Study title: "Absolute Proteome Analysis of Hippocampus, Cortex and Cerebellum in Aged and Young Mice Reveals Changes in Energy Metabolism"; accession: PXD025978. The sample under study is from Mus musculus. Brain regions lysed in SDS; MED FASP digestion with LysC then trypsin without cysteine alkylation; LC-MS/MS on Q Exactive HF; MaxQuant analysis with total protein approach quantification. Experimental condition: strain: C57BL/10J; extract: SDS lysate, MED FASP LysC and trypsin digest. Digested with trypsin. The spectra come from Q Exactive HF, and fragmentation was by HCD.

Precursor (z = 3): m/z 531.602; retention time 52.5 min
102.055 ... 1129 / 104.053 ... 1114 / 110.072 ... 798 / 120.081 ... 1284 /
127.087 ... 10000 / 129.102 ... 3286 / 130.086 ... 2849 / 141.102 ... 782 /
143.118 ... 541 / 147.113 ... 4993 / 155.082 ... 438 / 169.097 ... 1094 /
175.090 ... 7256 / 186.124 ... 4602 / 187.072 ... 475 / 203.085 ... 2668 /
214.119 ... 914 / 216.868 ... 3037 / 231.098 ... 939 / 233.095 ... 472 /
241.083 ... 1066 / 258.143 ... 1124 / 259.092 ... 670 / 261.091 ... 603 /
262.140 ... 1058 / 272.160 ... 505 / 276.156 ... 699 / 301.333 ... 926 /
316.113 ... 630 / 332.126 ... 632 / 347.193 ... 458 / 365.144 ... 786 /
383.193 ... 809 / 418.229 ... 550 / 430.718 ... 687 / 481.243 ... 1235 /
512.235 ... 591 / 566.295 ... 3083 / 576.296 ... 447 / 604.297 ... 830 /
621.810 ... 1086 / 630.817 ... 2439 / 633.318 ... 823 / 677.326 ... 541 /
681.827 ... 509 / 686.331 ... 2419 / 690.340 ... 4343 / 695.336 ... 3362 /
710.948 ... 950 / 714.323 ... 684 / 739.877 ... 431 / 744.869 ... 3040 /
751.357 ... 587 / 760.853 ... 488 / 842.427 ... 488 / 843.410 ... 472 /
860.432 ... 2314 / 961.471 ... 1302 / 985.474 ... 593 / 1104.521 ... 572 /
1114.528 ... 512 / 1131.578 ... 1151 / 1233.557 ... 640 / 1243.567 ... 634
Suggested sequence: NVNNMRIFGEAAEK [firm, 99%]
Modified residues: none | Elemental formula: C67H109N21O22S | Backbone bonds with an ion: 10 of 13 | Species: Mus musculus | Precursor neutral mass: 1591.784 Da | Stretches of unproven order: M5-I7, G9-E10
Assignments: immonium E 102.055 | immonium M 104.053 | immonium F 120.081 | y1-H2O 129.102 | y1-NH3 130.086 | y1 147.113 | a2 186.124 | b2 214.119 | y2-H2O 258.143 | y2 276.156 | y3 347.193 | y4 418.229 | y10++ 576.296 | y6 604.297 | y11++ 633.318 | y12-NH3++ 681.827 | y12++ 690.340 | y13++ 739.877 | y7 751.357 | b7 842.427